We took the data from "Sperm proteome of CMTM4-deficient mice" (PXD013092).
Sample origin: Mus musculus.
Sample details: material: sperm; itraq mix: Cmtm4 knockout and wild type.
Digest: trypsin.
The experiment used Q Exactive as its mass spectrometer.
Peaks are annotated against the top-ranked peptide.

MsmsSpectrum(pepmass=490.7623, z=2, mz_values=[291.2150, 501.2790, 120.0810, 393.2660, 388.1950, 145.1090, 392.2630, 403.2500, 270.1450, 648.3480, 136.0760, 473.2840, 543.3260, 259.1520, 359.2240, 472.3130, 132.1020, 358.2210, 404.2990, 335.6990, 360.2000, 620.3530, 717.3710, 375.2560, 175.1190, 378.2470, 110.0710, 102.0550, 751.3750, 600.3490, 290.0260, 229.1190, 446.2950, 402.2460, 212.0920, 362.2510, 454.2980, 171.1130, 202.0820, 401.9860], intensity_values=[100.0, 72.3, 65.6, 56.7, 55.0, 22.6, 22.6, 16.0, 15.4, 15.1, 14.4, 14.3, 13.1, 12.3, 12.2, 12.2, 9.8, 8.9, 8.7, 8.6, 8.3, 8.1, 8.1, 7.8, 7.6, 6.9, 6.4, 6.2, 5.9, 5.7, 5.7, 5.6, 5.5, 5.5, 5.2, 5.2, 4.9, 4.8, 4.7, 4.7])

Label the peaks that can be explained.
132.10 = y1 +L; 259.15 = b1 +(+144.10)-N; 388.20 = b2 +E; 501.28 = b3 +L; 648.35 = b4 +F; 229.12 = y2-17; 717.37 = b5-18; 360.20 = a2; 473.28 = a3; 620.35 = a4; 102.06 = immonium E; 120.08 = immonium F; 145.11 = whole tag

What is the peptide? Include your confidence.
(+144.10)-NELFSNL - 90%

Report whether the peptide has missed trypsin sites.
No site was missed.